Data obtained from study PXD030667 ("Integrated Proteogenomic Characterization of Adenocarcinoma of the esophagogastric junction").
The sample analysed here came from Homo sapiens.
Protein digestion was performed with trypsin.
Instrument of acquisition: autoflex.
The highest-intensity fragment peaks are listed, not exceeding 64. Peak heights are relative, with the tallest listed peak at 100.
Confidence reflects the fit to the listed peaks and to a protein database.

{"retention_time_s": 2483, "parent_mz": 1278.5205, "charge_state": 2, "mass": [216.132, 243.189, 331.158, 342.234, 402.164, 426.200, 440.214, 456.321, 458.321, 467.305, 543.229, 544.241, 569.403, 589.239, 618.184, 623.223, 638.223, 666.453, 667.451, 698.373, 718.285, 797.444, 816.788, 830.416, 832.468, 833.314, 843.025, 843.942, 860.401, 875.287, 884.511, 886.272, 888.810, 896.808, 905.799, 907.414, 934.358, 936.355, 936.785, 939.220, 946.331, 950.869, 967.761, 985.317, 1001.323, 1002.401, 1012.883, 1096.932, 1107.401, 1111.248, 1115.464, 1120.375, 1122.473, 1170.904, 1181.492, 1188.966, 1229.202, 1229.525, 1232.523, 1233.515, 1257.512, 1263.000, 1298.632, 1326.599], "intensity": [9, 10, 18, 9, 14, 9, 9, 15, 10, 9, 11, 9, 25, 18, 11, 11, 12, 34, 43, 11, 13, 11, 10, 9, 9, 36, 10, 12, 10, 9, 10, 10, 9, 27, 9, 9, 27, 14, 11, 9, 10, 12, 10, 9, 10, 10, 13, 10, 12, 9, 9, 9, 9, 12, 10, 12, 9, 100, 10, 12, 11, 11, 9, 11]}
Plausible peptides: {"SKDEEEDEES(ph)DDADDTPILKPV": "about even", "SKDEEEDEESDDADDT(ph)PILKPV": "about even"}
Too few site-determining ions to place the modification firmly.
Source protein: Histone acetyltransferase KAT6A (KAT6A, Q92794)
Location: 1104-1125
Organism: Homo sapiens
Measured neutral mass: 2555.026 Da
Explained peaks (best match):
ion	m/z
precursor-H3PO4++	1229.525
b7+	833.314
y6+	666.453
b16-H3PO4++	896.808
y5+	569.403
b5+	589.239
b3+	331.158
y4+	456.321
b6+	718.285
b19++	1107.401
b11-H3PO4++	638.223
b16-H2O++	936.785
b15-H2O++	886.272
b2+	216.132
b17-H2O++	985.317
b20-H3PO4++	1122.473
y12+	1298.632